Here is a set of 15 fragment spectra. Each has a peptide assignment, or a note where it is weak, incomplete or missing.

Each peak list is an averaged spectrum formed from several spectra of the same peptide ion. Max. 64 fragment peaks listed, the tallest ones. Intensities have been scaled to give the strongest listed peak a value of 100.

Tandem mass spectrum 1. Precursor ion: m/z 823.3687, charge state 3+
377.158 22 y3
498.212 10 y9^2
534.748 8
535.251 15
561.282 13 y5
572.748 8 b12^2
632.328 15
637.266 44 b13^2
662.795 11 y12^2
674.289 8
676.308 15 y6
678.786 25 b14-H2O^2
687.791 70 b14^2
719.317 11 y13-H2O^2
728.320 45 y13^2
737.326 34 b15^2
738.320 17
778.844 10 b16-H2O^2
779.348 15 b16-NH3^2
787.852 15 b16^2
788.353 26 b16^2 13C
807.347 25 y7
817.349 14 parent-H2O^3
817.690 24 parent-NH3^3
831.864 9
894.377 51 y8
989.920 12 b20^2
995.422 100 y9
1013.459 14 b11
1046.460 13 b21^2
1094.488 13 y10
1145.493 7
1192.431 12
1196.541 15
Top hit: LGRPSGTGDDGMETVTSMDAIN(deam)DK, probability 90%
Modifications: deamidation on N22 | Monoisotopic mass: 2467.0843 Da | Explained intensity: 86%

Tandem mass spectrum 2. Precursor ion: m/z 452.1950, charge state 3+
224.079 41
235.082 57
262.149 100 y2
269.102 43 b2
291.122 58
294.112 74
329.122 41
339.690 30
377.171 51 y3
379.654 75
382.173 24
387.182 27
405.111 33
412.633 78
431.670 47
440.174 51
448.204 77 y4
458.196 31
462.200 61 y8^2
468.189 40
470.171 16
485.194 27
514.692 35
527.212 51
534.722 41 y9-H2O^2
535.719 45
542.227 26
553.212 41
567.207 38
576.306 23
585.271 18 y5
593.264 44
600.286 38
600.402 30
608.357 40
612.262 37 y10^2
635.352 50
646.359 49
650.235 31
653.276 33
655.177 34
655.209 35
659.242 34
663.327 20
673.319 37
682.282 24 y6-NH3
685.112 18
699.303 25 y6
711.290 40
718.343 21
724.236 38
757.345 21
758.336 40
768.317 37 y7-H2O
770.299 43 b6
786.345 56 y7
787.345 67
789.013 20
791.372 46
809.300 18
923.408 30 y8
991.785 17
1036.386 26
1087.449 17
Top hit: MHYHSNHADSR, probability 99%
Modifications: none | Monoisotopic mass: 1353.5633 Da | Explained intensity: 26%

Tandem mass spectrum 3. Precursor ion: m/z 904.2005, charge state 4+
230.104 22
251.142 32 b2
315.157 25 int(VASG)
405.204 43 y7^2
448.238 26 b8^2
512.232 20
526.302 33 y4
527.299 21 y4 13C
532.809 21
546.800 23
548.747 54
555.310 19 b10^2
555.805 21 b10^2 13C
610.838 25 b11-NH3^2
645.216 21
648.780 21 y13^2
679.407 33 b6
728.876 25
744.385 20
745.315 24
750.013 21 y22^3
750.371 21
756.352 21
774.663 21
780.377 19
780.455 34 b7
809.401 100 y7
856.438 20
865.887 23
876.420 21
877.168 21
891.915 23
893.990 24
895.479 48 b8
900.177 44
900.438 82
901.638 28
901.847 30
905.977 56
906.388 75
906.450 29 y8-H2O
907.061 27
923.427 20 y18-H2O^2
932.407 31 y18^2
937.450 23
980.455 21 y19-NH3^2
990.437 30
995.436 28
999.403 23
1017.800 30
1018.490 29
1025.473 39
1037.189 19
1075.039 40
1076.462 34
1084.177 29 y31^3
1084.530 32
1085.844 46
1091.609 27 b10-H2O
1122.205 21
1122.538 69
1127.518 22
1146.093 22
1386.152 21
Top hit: LHLTTITDLTQESLALHEMVASGGGNDPGEHIEK, probability 90%
Modifications: none | Monoisotopic mass: 3612.7730 Da | Explained intensity: 33%

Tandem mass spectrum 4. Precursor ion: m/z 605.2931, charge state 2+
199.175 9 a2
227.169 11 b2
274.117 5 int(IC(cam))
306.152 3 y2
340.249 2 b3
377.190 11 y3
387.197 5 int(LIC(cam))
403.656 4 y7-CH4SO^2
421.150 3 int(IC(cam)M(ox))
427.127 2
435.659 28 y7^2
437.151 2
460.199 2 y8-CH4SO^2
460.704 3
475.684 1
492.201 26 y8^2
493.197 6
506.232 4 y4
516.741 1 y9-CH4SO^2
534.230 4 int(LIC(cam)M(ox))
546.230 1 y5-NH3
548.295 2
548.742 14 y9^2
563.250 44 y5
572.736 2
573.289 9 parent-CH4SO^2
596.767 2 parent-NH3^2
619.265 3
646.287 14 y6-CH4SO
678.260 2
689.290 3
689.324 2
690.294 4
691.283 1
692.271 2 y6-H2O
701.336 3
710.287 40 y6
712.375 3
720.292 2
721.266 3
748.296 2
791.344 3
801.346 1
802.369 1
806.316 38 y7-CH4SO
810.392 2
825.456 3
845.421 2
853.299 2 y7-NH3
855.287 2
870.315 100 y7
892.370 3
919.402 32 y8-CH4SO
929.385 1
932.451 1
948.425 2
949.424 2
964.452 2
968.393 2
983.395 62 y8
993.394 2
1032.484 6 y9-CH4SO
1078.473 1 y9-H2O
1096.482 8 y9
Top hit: LLIC(cam)M(ox)GEAMR, probability 99%
Modifications: carbamidomethylation on C4 and oxidation on M5 | Monoisotopic mass: 1208.5716 Da | Explained intensity: 87%

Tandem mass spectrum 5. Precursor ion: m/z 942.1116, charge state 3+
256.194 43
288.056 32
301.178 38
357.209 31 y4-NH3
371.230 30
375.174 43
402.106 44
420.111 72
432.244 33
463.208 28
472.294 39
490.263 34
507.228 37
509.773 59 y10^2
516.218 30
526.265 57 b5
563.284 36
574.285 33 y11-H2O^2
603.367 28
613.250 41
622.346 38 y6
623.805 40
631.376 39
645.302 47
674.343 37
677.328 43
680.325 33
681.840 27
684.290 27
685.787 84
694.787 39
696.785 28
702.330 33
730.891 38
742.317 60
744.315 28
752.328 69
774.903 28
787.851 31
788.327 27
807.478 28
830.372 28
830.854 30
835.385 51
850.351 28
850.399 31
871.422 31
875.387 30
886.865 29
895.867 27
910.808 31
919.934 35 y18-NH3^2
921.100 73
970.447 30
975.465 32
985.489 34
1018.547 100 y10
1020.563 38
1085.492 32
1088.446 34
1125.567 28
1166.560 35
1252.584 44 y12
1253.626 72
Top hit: LPSPMGESAVDC(cam)GSLASM(ox)PDIAFTIGGK, probability 60% / something else, probability 40%

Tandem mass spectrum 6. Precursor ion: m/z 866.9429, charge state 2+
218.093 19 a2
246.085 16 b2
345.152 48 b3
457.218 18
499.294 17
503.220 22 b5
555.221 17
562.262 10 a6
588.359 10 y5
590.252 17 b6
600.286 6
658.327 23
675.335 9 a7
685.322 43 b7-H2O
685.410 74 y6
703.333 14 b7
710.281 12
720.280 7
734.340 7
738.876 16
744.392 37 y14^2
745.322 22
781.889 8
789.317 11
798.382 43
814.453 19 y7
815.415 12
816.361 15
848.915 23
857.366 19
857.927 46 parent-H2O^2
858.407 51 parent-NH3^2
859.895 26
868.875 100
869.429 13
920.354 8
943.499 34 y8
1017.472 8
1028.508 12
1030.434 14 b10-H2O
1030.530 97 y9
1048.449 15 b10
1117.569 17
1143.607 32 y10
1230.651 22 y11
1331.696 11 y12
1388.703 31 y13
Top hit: NMVGTSISEEPQLVTK, probability 99%
Modifications: none | Monoisotopic mass: 1731.8713 Da | Explained intensity: 60%

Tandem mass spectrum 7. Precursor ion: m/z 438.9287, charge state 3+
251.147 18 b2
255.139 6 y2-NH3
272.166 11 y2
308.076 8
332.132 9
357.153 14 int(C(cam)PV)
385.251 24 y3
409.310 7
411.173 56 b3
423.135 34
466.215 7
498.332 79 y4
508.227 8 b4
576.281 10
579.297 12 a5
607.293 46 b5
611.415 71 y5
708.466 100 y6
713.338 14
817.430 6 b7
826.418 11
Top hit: LHC(cam)PVPLLLPR, probability 80% / LHC(cam)PVPLLIPR, probability 20%

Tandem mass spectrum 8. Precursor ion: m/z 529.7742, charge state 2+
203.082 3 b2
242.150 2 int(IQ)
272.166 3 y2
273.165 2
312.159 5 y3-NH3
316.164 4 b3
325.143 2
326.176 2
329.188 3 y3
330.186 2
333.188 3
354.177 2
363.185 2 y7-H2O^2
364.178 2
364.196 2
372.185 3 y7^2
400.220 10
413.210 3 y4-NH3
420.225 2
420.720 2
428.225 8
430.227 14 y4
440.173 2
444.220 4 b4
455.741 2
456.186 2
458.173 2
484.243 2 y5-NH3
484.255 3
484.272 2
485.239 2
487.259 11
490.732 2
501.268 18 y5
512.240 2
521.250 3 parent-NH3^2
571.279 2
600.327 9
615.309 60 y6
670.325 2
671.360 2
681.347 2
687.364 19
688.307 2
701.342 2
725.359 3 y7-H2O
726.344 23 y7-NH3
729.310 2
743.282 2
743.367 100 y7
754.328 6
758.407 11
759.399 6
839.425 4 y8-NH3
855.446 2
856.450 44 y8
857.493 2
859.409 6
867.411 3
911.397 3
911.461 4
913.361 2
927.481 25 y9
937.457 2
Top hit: MAIQNATGPR, probability 99%
Modifications: none | Monoisotopic mass: 1057.5339 Da | Explained intensity: 67%

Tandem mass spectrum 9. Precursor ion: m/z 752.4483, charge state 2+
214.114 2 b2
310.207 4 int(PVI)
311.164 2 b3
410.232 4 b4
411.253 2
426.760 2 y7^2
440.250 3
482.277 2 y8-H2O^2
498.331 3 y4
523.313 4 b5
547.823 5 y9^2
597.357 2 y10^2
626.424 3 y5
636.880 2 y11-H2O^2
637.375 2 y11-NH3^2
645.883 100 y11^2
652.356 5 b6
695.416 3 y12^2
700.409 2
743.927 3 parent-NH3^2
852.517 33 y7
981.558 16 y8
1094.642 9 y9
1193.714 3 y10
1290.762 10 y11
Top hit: NVPVIEPEKPIIR, probability 99%
Modifications: none | Monoisotopic mass: 1502.8821 Da | Explained intensity: 97%

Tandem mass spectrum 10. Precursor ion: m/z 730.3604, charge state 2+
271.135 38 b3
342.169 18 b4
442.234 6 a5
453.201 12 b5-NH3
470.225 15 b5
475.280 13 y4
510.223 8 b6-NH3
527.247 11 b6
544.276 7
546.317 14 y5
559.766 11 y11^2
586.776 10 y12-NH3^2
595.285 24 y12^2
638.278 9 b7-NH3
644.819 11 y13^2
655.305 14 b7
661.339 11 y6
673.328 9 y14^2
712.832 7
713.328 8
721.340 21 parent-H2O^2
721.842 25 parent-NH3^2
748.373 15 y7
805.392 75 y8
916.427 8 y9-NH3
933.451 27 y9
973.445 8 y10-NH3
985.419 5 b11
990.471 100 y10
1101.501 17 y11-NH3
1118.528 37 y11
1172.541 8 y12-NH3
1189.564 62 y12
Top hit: NGVAQGQGSDASQLK, probability 99%
Modifications: none | Monoisotopic mass: 1458.7063 Da | Explained intensity: 97%

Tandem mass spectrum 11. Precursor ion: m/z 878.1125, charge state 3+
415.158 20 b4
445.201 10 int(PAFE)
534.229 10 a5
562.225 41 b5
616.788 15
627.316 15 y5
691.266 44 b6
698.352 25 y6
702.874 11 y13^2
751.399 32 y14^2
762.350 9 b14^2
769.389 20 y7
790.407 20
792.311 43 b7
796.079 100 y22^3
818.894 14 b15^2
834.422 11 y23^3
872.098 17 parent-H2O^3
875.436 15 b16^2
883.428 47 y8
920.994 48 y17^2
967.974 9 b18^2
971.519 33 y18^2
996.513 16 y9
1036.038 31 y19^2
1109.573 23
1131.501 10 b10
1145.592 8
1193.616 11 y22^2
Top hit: MDPAFETPNKPPPTLLNAATWALH, probability 99%
Modifications: none | Monoisotopic mass: 2631.3155 Da | Explained intensity: 91%

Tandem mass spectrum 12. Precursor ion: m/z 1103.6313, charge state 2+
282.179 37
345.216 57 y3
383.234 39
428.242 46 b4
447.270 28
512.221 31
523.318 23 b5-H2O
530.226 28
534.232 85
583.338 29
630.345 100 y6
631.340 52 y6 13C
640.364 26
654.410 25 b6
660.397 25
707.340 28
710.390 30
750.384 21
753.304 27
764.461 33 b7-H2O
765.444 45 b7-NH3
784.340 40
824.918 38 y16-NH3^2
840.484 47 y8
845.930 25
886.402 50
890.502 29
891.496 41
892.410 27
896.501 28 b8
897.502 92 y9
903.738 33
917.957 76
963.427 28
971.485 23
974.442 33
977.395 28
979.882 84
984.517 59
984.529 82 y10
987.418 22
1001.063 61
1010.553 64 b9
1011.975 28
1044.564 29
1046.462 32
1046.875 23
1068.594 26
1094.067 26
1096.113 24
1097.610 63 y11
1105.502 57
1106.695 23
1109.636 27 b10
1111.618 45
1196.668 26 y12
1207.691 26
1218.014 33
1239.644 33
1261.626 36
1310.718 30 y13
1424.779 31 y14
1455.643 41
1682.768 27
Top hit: LQSVLLQNNVISGPIPSTIGR, probability 99%
Modifications: none | Monoisotopic mass: 2205.2481 Da | Explained intensity: 36%

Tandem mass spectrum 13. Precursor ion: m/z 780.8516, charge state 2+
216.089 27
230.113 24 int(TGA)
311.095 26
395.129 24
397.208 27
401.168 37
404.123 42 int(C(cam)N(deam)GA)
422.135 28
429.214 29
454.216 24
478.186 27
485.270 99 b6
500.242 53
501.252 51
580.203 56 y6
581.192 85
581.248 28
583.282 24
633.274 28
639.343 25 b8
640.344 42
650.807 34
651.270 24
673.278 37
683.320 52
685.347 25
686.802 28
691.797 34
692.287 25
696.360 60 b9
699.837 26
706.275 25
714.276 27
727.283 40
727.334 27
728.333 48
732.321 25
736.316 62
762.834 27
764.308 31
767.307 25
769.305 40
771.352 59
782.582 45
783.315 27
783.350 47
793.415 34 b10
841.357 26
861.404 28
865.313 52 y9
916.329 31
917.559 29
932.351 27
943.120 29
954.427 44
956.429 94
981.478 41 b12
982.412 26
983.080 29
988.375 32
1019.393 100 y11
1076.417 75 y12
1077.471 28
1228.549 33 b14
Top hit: LTGAAAGPGPSTSC(cam)N(deam)GAA, probability 90%
Modifications: carbamidomethylation on C14 and deamidation on N15 | Monoisotopic mass: 1559.6886 Da | Explained intensity: 26%

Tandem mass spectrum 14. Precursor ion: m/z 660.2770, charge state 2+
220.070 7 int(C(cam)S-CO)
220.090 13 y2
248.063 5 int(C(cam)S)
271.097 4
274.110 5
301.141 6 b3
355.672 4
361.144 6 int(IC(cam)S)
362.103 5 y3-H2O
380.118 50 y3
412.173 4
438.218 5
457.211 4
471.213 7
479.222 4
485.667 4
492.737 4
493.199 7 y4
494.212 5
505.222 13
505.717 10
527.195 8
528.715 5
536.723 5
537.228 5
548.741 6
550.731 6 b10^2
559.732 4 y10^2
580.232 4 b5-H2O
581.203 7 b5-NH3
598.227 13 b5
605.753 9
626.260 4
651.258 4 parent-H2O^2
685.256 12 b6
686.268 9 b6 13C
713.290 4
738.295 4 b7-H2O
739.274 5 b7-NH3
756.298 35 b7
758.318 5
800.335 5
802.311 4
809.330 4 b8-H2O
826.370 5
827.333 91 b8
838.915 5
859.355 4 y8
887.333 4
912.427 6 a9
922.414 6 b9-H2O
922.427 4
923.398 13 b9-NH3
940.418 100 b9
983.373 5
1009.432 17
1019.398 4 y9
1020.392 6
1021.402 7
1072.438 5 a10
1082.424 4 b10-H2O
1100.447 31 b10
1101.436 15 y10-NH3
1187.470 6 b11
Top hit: NSVC(cam)HSAAIC(cam)SN, probability 99%
Modifications: carbamidomethylation on C4 and carbamidomethylation on C10 | Monoisotopic mass: 1318.5394 Da | Explained intensity: 73%

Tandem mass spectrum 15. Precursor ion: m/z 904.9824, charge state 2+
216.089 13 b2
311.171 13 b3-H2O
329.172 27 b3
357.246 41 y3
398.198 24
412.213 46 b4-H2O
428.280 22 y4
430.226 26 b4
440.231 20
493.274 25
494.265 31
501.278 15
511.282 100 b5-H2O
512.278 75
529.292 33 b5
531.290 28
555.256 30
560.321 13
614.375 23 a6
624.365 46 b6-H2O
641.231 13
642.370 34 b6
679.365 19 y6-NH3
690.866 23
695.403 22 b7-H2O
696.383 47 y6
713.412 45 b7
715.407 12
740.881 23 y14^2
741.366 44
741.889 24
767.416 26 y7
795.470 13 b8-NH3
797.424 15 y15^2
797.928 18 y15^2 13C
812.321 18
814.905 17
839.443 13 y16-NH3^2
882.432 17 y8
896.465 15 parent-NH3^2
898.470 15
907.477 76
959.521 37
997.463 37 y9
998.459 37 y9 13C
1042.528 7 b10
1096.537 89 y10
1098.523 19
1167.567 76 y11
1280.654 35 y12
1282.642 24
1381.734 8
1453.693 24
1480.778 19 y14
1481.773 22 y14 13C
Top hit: NTITVLAVDDAHMAPLK, probability 99%
Modifications: none | Monoisotopic mass: 1807.9502 Da | Explained intensity: 62%

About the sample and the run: Sample from Zea mays. The technique used to fragment the peptides was CID.